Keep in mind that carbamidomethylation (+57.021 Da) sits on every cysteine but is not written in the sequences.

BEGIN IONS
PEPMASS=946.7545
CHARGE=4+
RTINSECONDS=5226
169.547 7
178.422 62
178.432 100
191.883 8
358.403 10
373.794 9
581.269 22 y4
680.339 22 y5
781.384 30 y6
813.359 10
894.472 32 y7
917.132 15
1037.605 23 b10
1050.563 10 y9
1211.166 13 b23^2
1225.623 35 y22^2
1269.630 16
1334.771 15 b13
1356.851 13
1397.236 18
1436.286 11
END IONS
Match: DAPIVNKVVTPLSPPTNLHLEANPDTGVLTVSW[Trp->Kynurenin]ER
Confidence: unlikely
Measured neutral mass: 3782.989 Da

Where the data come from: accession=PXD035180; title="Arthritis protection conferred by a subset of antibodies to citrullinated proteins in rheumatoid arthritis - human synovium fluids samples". The biological source of the sample is Homo sapiens. Experimental condition: material: synovial fluid, immunoprecipitated; clinical group: rheumatoid arthritis. Peptides were produced with trypsin as the protease. MS/MS on Orbitrap Fusion Lumos, fragmentation by HCD.